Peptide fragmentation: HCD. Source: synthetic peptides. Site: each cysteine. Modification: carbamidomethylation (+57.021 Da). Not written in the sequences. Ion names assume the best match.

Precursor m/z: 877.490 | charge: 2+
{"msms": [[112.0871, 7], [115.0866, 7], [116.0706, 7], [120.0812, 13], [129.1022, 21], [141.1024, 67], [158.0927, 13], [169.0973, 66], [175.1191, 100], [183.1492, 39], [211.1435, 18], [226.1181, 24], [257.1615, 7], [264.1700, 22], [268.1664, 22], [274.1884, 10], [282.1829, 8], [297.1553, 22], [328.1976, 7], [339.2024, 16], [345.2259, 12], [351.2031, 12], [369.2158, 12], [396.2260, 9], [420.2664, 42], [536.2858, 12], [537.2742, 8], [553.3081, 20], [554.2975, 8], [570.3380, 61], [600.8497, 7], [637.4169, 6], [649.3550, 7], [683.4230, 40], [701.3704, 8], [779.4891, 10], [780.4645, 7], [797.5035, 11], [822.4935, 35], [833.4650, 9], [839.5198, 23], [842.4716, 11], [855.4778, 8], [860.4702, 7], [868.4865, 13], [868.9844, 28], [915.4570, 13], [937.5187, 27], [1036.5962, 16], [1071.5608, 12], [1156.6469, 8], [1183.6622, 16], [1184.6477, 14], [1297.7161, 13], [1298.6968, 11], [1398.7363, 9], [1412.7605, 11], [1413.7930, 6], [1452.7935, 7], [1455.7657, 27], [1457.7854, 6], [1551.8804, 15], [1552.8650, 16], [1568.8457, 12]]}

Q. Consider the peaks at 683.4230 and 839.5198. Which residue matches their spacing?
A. The peaks are 156.0968 apart, matching arginine (R) with residue mass 156.1011.

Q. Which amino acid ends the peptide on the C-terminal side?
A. Arginine, R.

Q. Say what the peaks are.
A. y1 +R 175.12, y2 +V 274.19, y3 +A 345.23, y5 +PQ 570.34, y6 +L 683.42, y7 +R 839.52, y10++ +FVD 600.85, b2 +AP 169.10, b3 +L 282.18, b4 +G 339.20, b6 +TN 554.30, b7 +F 701.37, b9 +VD 915.46, b10 +R 1071.56, b10++ 536.29, b11 +L 1184.65, y1-NH3 158.09, y2-NH3 257.16, y3-NH3 328.20, y5-NH3 553.31, y7-NH3 822.49, y8-NH3 937.52, y9-NH3 1036.60, y10-NH3 1183.66, y11-NH3 1297.72, y11-NH3++ 649.36, y13-NH3 1455.77, y14-NH3 1568.85, y15-NH3++ 833.47, b3-H2O 264.17, b6-NH3 537.27, a2 141.10, a11 1156.65, parent-H2O++ 868.49, parent-NH3++ 868.98, int(PL-CO) 183.15, int(PL) 211.14, int(PQ) 226.12, int(PLG) 268.17, int(PQA) 297.16, int(PLGT) 369.22, int(PQAV) 396.23, imm. R-NH3 112.09, imm. F 120.08

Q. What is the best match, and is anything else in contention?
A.
- APLGTNFVDRLPQAVR [0.99]

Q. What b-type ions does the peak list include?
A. b2, b3, b4, b6, b7, b9, b10 and b11.

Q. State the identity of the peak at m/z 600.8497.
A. At m/z 600.8497: y10++, corresponding to the last 10 residues (FVDRLPQAVR), charge 2+.

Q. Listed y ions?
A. y1, y2, y3, y5, y6, y7 and y10.